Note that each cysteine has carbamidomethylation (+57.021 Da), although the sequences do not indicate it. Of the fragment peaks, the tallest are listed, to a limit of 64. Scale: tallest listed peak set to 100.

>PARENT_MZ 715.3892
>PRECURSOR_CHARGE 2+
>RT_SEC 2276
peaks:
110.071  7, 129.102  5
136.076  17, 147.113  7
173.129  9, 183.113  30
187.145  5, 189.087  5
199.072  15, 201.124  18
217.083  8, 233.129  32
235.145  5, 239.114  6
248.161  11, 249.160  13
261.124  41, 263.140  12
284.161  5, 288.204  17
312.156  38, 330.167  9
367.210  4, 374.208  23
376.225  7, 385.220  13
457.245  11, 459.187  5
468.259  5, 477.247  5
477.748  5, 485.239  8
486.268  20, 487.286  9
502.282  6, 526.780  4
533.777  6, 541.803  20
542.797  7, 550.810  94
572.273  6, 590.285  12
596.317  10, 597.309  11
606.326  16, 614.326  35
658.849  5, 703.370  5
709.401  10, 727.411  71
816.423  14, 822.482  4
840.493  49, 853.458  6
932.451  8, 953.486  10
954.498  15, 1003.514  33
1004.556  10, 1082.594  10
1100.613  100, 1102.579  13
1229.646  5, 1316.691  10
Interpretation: ISEPYIIQTHTK
ID confidence: 99%
Also possible: -
Molecular formula: C65H104N16O20; Mass error: +1.8 ppm; Share of listed intensity explained: 76%; Source protein: Leucine-rich repeat-containing protein 4 (LRRC4, Q9HBW1); Protein positions: 634-645; Protein's organism: Homo sapiens; Observed mass: 1428.764 Da; Order not fixed by the main ion series: none
Peak identities: {"110.071": "immonium H", "129.102": "y1-H2O", "136.076": "immonium Y", "147.113": "y1", "173.129": "a2", "183.113": "b2-H2O", "189.087": "internal SE-CO", "199.072": "internal SE-H2O", "201.124": "b2", "217.083": "internal SE", "233.129": "internal PY-CO", "239.114": "internal TH", "248.161": "y2", "261.124": "internal PY", "312.156": "b3-H2O", "330.167": "b3", "367.210": "y3-H2O", "374.208": "internal PYI", "385.220": "y3", "468.259": "y4-H2O", "486.268": "y4", "502.282": "y8++", "541.803": "y9-H2O++", "550.810": "y9++", "572.273": "b5-H2O", "590.285": "b5", "596.317": "y5-H2O", "606.326": "y10-H2O++", "614.326": "y5", "658.849": "y11++", "703.370": "b6", "709.401": "y6-H2O", "727.411": "y6", "822.482": "y7-H2O", "840.493": "y7", "1082.594": "y9-H2O", "1100.613": "y9", "1229.646": "y10", "1316.691": "y11"}

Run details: The biological source of the sample is Homo sapiens. MS/MS fragmentation: HCD.